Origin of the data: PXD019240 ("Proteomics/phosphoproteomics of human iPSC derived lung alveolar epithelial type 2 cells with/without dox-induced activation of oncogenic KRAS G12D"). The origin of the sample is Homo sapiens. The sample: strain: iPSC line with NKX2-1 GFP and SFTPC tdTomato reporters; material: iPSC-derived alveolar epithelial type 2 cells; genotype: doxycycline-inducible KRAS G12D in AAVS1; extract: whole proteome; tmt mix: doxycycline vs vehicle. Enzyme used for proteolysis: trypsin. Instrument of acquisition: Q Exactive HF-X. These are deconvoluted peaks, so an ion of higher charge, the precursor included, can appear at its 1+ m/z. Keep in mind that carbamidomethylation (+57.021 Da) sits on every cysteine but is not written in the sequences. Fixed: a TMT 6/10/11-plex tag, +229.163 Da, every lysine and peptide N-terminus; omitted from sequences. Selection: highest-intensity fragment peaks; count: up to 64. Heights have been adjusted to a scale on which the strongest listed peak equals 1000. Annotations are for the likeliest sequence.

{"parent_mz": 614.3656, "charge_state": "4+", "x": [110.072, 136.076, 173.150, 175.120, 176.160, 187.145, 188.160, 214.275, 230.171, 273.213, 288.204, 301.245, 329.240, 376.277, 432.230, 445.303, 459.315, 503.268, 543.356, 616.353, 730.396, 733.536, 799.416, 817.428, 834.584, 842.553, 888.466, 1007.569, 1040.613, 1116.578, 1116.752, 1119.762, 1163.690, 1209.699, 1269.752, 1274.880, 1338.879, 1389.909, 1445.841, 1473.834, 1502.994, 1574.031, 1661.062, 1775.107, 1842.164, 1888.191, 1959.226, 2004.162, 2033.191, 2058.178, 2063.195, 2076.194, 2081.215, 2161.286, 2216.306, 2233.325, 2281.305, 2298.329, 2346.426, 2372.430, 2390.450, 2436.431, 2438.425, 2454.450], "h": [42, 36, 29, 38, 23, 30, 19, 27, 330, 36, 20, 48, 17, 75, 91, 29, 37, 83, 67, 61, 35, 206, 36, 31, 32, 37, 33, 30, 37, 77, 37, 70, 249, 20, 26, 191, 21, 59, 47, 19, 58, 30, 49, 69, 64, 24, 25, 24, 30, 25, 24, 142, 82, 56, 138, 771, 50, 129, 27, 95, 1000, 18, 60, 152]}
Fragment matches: 376.277 y1 | 733.536 y2 | 834.584 y3 | 1338.879 y5 | 432.230 b2 | 503.268 b3 | 616.353 b4 | 730.396 b5 | 817.428 b6 | 888.466 b7 | 1116.578 b9 | 1473.834 b10 | 1274.880 y5-CH4SO | 1389.909 y6-CH4SO | 1502.994 y7-CH4SO | 1574.031 y8-CH4SO | 1661.062 y9-CH4SO | 1775.107 y10-CH4SO | 1888.191 y11-CH4SO | 1959.226 y12-CH4SO | 799.416 b6-H2O | 1445.841 a10 | 2454.450 prec | 230.171 intact tag
Best candidate: SDALNSAIDKM[Oxidation]TKK
Reliability: 0.90
Could also be: n/a
Mods: oxidation on M11
Formula: C95[13C]16H192N22[15N]4O32S
Calculated monoisotopic mass: 2453.4335 Da
Error: -0.1 ppm
Explained intensity: 33%
Bonds covered: 11 of 13
Taxon: Homo sapiens
Observed mass: 2453.433 Da